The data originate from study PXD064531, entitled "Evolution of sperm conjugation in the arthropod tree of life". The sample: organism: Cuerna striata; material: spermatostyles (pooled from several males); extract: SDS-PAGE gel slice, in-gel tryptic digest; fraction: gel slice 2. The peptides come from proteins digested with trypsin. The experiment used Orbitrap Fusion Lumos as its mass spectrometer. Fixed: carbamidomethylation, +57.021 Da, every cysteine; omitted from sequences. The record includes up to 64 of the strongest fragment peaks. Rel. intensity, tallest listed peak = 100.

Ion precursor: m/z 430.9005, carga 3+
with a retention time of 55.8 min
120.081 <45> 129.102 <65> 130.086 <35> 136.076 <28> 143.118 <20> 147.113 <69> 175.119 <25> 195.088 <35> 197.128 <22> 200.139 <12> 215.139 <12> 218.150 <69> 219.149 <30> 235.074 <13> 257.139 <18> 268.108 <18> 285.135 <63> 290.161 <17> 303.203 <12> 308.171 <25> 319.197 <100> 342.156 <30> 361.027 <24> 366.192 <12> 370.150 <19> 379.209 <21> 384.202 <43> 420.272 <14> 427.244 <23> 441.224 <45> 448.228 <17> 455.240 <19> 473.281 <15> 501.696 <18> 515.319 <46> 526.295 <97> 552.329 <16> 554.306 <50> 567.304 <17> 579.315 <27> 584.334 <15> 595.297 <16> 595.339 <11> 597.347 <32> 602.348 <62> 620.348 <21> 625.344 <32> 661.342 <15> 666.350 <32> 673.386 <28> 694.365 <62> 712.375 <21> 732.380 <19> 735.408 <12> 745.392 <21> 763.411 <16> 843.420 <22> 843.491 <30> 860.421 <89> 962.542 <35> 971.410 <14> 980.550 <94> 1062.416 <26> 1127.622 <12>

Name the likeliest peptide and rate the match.
#1 VFHGLASM[Oxidation]ITAK, 99%

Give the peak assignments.
147.113  y1
218.150  y2
319.197  y3
579.315  y5
290.161  y5^2
666.350  y6
384.202  b3
441.224  b4
554.306  b5
625.344  b6
712.375  b7
129.102  y1-H2O
130.086  y1-NH3
200.139  y2-H2O
515.319  y5-CH4SO
602.348  y6-CH4SO
673.386  y7-CH4SO
843.491  y9-CH4SO
980.550  y10-CH4SO
1127.622  y11-CH4SO
366.192  b3-H2O
694.365  b7-H2O
219.149  a2
597.347  a6
308.171  int(HGL)
342.156  int(FHG)
379.209  int(HGLA)
455.240  int(FHGL)
120.081  F immonium

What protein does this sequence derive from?
Amine oxidase domain-containing protein (g.27989, A0A1B6H337, Cuerna arida), residues 242 to 253.

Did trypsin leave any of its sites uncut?
No.